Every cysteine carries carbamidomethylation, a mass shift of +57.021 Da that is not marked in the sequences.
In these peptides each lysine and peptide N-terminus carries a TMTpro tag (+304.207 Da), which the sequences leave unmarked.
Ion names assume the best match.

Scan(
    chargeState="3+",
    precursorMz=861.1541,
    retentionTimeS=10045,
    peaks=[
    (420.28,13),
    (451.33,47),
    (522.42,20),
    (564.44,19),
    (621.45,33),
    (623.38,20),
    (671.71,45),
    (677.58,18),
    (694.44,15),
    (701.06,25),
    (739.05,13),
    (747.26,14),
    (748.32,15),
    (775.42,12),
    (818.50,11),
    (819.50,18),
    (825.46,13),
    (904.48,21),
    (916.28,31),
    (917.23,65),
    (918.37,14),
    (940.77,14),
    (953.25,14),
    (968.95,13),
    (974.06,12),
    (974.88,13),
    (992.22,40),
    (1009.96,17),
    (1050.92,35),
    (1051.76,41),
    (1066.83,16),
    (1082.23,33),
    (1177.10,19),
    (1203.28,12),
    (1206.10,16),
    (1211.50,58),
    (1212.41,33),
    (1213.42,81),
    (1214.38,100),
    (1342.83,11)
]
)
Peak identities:
m/z 451.33: y(1) +K
m/z 564.44: y(2) +L
m/z 677.58: y(3) +L
m/z 904.48: y(12)++
m/z 968.95: y(13)++ +E
m/z 420.28: b(1) +D
m/z 775.42: b(4) +LLE
m/z 953.25: b(13)++
m/z 1009.96: b(14)++ +L
Likeliest peptide: DLLELSCNELRQELLK [0.90]
Formula: C100[13C]14H195N25[15N]4O35S | Explained intensity: 16% | Taxon: Homo sapiens | Precursor neutral mass: 2580.440 Da

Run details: The sample under study is from Homo sapiens. Experimental condition: strain: HEK293T; material: cell lysate, soluble fraction after heating; treatment: thermal gradient 42-62 °C (PISA); fraction: 3. Peptides were produced with trypsin as the protease. The instrument in this experiment was Orbitrap Eclipse; ions were fragmented by CID. Fragment m/z values are accurate only to about 0.5.